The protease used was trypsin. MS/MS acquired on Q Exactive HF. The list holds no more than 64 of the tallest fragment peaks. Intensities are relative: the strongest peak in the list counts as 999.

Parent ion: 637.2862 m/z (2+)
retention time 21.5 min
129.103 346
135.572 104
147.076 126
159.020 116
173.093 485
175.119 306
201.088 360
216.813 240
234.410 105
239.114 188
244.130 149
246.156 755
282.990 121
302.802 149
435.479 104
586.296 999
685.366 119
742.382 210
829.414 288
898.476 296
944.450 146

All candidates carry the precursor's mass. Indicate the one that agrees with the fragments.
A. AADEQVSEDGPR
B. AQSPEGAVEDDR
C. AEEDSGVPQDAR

C, sequence AEEDSGVPQDAR. The number of matched b and y ions is 1 for A, 1 for B and 8 for C.

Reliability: 99%
What each peak is: 586.296 = y5 | 246.156 = y2 | 173.093 = a2 | 201.088 = b2 | 175.119 = y1 | 829.414 = y8 | 742.382 = y7 | 244.130 = int. SGV | 944.450 = y9 | 685.366 = y6